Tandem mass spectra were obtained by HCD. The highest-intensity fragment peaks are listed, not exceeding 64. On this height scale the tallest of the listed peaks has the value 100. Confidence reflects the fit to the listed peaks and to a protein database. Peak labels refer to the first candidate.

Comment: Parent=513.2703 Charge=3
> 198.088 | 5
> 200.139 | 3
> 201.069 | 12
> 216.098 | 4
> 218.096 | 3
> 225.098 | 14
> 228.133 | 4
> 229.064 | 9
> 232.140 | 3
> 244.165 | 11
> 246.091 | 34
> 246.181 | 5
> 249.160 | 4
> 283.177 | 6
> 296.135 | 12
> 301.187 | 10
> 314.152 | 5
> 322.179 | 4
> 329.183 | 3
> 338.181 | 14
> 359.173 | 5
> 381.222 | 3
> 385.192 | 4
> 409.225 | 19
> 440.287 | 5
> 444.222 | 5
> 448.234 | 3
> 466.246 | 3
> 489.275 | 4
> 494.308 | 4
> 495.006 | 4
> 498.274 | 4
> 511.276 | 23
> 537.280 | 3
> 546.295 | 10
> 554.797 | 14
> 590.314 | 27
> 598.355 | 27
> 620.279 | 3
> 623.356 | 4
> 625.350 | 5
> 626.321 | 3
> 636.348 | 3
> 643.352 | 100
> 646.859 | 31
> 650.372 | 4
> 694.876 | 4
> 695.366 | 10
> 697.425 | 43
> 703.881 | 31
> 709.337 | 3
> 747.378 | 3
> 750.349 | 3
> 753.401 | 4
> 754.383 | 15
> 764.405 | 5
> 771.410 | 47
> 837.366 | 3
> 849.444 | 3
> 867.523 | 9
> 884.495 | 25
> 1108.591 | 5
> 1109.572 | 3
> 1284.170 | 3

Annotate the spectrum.
ion	m/z
y4	489.275
y5 +G	546.295
y6 +P	643.352
y6^2	322.179
y7 +Q	771.410
y8 +I	884.495
y9^2 +H	511.276
y10 +S	1108.591
y10^2	554.797
y11^2 +A	590.314
y12^2 +L	646.859
y13^2 +N	703.881
b2 +MN	246.091
b3 +L	359.173
b8^2	448.234
y6-18	625.350
y6-17	626.321
y7-18	753.401
y7-17	754.383
y13-18^2	694.876
y13-17^2	695.366
b2-17	229.064
b7-17	750.349
a2	218.096
int. NL-28	200.139
int. SH	225.098
int. NL	228.133
int. ASH	296.135
int. SHI	338.181

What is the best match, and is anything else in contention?
MNLASHIQPGTVNR, 0.99